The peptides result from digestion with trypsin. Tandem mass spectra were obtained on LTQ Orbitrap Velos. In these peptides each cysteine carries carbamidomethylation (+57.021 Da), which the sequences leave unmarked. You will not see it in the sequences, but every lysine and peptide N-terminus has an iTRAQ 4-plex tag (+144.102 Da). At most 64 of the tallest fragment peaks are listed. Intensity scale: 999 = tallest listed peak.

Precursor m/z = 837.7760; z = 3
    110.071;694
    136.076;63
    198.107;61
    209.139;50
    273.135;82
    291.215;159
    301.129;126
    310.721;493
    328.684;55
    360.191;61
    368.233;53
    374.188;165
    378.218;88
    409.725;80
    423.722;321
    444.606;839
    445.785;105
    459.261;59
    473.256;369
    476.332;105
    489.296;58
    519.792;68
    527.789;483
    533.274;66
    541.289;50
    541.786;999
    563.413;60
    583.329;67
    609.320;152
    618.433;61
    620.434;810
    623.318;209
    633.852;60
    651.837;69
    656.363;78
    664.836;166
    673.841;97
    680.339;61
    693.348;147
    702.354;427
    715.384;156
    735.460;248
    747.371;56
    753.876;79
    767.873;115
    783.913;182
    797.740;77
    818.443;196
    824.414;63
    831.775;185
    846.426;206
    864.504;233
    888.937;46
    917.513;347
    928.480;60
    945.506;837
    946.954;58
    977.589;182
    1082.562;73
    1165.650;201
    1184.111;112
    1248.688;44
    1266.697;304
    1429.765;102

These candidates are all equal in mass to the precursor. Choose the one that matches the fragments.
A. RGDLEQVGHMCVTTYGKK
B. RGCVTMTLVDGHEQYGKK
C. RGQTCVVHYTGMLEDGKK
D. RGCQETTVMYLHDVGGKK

(C)
b and y ions matched in the spectrum: 6 for A, 4 for B, 29 for C and 4 for D.

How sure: firm
Fragment assignments: immonium H = 110.07 | immonium Y = 136.08 | int. HY-28 = 273.14 | y1 = 291.22 | int. HY = 301.13 | y3^2+ = 310.72 | y4^2+ = 368.23 | b5^2+ = 374.19 | b6^2+ = 423.72 | b7^2+ = 473.26 | y6^2+ = 489.30 | b8-17^2+ = 533.27 | b8^2+ = 541.79 | y2 = 563.41 | y8^2+ = 583.33 | y3 = 620.43 | b9^2+ = 623.32 | y9^2+ = 633.85 | b10-18^2+ = 664.84 | b10^2+ = 673.84 | b11-18^2+ = 693.35 | b11^2+ = 702.35 | y10^2+ = 715.38 | y4 = 735.46 | b5 = 747.37 | b12^2+ = 767.87 | y11^2+ = 783.91 | b13^2+ = 824.41 | prec-18^3+ = 831.78 | y5 = 864.50 | b14^2+ = 888.94 | a7 = 917.51 | b7-17 = 928.48 | b7 = 945.51 | y6 = 977.59 | b8 = 1082.56 | y8 = 1165.65 | y9-18 = 1248.69 | y9 = 1266.70 | y10 = 1429.77